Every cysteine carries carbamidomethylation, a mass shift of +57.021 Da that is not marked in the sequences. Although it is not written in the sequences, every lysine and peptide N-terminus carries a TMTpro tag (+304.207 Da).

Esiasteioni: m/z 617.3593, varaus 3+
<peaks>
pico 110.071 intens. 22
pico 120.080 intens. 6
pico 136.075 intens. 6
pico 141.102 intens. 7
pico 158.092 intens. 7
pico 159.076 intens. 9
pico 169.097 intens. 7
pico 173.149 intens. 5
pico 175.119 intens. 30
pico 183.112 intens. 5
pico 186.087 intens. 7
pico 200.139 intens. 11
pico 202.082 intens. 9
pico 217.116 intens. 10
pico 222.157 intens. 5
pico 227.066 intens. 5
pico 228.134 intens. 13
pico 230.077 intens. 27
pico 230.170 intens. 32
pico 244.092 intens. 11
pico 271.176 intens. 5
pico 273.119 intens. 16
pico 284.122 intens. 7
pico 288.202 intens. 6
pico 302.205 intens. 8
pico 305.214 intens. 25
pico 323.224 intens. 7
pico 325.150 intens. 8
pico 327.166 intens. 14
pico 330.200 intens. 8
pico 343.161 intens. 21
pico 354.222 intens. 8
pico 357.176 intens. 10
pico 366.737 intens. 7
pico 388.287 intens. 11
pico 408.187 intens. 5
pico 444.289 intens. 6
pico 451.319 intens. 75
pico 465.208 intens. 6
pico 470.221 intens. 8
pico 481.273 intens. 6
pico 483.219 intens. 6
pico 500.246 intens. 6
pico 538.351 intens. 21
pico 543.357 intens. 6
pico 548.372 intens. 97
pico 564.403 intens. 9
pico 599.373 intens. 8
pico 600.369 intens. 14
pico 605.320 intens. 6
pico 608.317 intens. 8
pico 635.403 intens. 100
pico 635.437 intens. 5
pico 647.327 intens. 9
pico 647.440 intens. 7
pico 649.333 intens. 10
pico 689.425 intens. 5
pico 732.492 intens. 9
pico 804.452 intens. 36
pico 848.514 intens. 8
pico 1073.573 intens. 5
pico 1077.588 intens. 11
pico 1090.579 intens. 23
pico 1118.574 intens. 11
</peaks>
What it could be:
- RVEN(deam)GQEPAIK: almost certain
Share of listed intensity explained: 23%
Bond coverage: 6 of 10
Source protein: Double-stranded RNA-specific adenosine deaminase (Adar, Q99MU3)
Observed mass: 1849.056 Da
Residues whose order the peaks leave open: R1-E3, G5-E7
Ions assigned:
305.21,whole tag
451.32,y1
543.36,b2-NH3
564.40,y2
608.32,b8^2
635.44,y3
689.43,b3
732.49,y4
804.45,b4
1090.58,a7
1118.57,b7

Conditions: Sample from Mus musculus. Sample conditions: material: chondrocytes; extract: total protein (unenriched); fraction: 09. Digest: trypsin. Instrument used: Orbitrap Fusion Lumos.